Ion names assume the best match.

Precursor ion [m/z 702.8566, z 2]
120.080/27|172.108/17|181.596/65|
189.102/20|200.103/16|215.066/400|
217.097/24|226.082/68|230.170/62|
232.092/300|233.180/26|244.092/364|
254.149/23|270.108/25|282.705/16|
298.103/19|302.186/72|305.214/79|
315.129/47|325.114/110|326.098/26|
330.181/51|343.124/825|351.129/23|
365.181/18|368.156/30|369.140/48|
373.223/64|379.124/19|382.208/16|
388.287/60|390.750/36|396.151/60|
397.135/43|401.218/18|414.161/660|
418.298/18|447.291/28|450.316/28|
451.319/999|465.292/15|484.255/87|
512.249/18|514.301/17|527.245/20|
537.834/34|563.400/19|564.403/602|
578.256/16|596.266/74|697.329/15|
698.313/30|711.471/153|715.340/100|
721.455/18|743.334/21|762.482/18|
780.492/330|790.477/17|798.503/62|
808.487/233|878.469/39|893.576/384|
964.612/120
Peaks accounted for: {"y1+ +K(tmtpro)": 451.319, "y2+ +L": 564.403, "y3+ +F": 711.471, "y4+ +S(ph)": 878.469, "b2+ +(ac)-GD": 215.066, "b3+ +Q": 343.124, "b4+ +A": 414.161, "b5+ +L": 527.245, "y4-H3PO4+": 780.492, "y4-H3PO4++": 390.750, "y5-H3PO4+": 893.576, "y5-H3PO4++": 447.291, "y6-H3PO4+": 964.612, "b3-H2O+": 325.114, "b3-NH3+": 326.098, "b4-H2O+": 396.151, "b4-NH3+": 397.135, "b6-H3PO4+": 596.266, "b7-H3PO4+": 743.334, "a3+": 315.129, "internal-QA-CO": 172.108, "internal-QA": 200.103, "internal-DQ": 244.092, "Imm-F": 120.080, "tag ion": 305.214}
Possible identities:
  (ac)-GDQALS(ph)FLK(tmtpro) 0.99
PTMs: acetylation on the N-terminus, phosphorylation on S6 and a TMTpro tag on K9
Formula: C54[13C]7H99N12[15N]2O21P
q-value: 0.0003
Protein: ADP/ATP translocase 1 (Slc25a4, P48962)
Position in protein: 2-10
Organism: Mus musculus
Residues whose order the peaks leave open: G1-D2

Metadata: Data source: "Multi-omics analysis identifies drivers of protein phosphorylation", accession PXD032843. This sample is of Mus musculus origin. Proteins were proteolysed with trypsin. For these spectra the fragmentation method was HCD.